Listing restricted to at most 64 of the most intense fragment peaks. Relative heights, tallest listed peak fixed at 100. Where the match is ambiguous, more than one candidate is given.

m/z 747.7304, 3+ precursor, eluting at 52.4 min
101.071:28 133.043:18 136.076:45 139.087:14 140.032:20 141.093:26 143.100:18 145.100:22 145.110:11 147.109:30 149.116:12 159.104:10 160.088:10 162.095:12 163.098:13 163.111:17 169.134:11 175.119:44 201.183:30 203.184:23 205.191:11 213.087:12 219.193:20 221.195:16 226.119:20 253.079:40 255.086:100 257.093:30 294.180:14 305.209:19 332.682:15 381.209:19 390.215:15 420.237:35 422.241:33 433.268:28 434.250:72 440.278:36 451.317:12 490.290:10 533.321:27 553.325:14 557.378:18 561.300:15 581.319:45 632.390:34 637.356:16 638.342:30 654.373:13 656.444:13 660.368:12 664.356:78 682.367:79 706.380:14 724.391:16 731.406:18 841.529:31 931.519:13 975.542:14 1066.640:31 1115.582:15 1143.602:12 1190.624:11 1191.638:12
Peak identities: y1 = 175.119, y5 = 557.378, y6 = 656.444, y8 = 841.529, y10 = 1066.640, b1 = 433.268, b2 = 490.290, b3 = 637.356, b4 = 724.391, b4-H2O = 706.380, imm Q = 101.071, imm C(cam) = 133.043, imm Y = 136.076
Assignment: [iTRAQ8plex]-QGFSYQC[Carbamidomethyl]PQGQVIVAVR
Certainty: 0.99
Modifications: an iTRAQ 8-plex tag on the N-terminus and carbamidomethylation on C7; Calculated monoisotopic mass: 2240.1679 Da; Explained intensity: 20%; Protein match: Dermatopontin (DPT, Q07507); Protein's organism: Homo sapiens; Observed mass: 2240.169 Da

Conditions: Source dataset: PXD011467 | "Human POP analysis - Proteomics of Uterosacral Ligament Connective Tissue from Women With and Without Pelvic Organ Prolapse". Species: Homo sapiens. The study looks for proteins that differ in uterosacral ligament connective tissue between women with pelvic organ prolapse and control women. Tissue from four prolapse patients and four controls was labelled with iTRAQ, and the labelled samples were pooled and analysed together; candidates were checked by western blot. The sample: material: uterosacral ligament connective tissue. The proteins underwent trypsin digestion. The mass spectrometer was Q Exactive.